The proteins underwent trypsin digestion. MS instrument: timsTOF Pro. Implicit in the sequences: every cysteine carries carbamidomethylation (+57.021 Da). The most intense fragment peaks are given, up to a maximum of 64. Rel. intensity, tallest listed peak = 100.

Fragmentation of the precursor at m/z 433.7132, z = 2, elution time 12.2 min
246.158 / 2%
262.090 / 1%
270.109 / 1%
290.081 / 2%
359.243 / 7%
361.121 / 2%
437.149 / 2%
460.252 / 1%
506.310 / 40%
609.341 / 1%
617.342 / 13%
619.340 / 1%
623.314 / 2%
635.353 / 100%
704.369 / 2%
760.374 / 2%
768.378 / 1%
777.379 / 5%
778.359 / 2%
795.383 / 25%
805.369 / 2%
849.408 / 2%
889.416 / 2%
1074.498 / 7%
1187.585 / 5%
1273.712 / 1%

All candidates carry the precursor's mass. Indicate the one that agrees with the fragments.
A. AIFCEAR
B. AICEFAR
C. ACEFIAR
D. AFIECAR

Selected: C, ACEFIAR. The counts of b and y ions that match are 2 for A, 2 for B, 6 for C and 2 for D.

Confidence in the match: high, 99%
Fragment matches: 246.16 (y2), 290.08 (internal CE), 359.24 (y3), 361.12 (b3), 437.15 (internal CEF), 506.31 (y4), 617.34 (y5-H2O), 635.35 (y5), 777.38 (y6-H2O), 778.36 (y6-NH3), 795.38 (y6)
Probably mixed in: IIGQEHYDVAR, 3+, precursor 434.23. Ions: 460.25 (y4), 623.31 (y5), 760.37 (y6), 889.42 (y7), 1074.50 (y9), 1187.59 (y10)